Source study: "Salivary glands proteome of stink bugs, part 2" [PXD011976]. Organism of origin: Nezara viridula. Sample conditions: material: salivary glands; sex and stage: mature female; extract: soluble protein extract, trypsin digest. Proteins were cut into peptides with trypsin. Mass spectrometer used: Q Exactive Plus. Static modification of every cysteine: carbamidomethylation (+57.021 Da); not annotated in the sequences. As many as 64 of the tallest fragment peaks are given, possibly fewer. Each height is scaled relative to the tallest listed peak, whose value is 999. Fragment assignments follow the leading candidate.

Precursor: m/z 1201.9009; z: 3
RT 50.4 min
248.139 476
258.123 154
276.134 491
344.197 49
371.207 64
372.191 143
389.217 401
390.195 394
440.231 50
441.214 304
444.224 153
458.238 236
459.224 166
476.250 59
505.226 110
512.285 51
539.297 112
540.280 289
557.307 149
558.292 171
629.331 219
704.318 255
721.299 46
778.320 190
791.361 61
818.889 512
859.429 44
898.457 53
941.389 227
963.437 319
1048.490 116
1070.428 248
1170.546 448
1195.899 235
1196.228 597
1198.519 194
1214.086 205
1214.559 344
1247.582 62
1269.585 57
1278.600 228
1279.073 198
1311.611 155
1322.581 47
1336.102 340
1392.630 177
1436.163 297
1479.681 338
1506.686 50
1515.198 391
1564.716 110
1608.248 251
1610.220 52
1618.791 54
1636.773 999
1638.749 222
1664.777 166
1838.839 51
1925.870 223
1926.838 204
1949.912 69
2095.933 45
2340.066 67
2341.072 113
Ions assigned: 390.195: y4, 505.226: y5 +D, 721.299: y7 +SE, 778.320: y8 +G, 941.389: y9 +Y, 1070.428: y10 +E, 1198.519: y11 +K, 1311.611: y12 +L, 1636.773: y15 +PEV, 818.889: y15^2+, 1838.839: y17 +SD, 1925.870: y18 +S, 963.437: y18^2+, 2095.933: y20 +GI, 1048.490: y20^2+, 2340.066: y22 +PF, 1170.546: y22^2+, 1214.086: y23^2+ +S, 1278.600: y24^2+ +E, 1336.102: y25^2+ +D, 1392.630: y26^2+ +I, 1436.163: y27^2+ +S, 1479.681: y28^2+ +S, 1515.198: y29^2+ +A, 1564.716: y30^2+ +V, 1608.248: y31^2+ +S, 1664.777: y32^2+ +I, 276.134: b2 +QF, 389.217: b3 +I, 476.250: b4 +S, 1618.791: y15-H2O, 1269.585: y24-H2O^2+, 1506.686: y29-NH3^2+, 258.123: b2-H2O, 371.207: b3-H2O, 372.191: b3-NH3, 458.238: b4-H2O, 459.224: b4-NH3, 557.307: b5-H2O, 558.292: b5-NH3, 629.331: b6-NH3, 1247.582: b12-NH3, 1949.912: b19-H2O, 248.139: a2, 1195.899: parent-H2O^3+, 1196.228: parent-NH3^3+, 2341.072: y22 iso1
Proposed peptide: QFISVASSIDESPFGISSDPEVLKEYGSEDGEGK
Confidence in the match: 99%
Runners-up: -
Mods: none; Formula: C157H239N37O60; Share of listed intensity explained: 81%; Bonds covered: 23 of 33; Protein match: Protein disulfide-isomerase (NEZAVI_LOCUS9495, A0A9P0HDX3); Taxon: Nezara viridula; Stretches of unproven order: Q1-F2, P13-F14, G15-I16, S18-D19, P20-V22, S28-E29, G31-K34